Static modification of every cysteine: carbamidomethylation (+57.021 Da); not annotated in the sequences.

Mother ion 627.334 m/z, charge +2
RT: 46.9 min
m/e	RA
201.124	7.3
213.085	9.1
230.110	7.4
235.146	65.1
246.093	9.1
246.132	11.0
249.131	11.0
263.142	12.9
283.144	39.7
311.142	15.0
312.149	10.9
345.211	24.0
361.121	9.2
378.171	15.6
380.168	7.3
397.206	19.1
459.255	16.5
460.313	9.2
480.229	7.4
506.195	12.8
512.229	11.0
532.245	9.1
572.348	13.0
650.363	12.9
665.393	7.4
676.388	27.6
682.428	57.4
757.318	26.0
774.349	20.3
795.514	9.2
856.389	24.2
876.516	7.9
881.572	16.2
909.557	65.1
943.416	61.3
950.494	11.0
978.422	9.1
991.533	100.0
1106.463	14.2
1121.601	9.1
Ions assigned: 235.146 (a2), 263.142 (b2), 378.171 (b3), 460.313 (y4), 676.388 (y6), 876.516 (y8), 991.533 (y9)
Potential peptides:
* YVDTVTDLTVK (confidence 90%)
PTMs: none
Elemental formula: C56H92N12O20
Calculated mass: 1252.6551 Da
Matched intensity: 29%
Measured neutral mass: 1252.653 Da
Residues whose order the peaks leave open: Y1-V2, T4-V5, T6-D7, L8-K11

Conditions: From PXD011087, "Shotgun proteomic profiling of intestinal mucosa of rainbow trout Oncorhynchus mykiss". Species: Oncorhynchus mykiss. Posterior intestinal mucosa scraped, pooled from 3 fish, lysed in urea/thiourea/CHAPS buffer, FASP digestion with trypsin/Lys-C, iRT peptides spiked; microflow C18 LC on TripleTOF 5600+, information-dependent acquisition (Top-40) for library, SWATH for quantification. Sample conditions: material: posterior intestinal mucosa; treatment: Yersinia ruckeri biotype 2 (A7959-11) bath exposure; time: 3 days post exposure; extract: FASP tryptic digest. Proteolysis was carried out with trypsin. Acquired on TripleTOF 5600.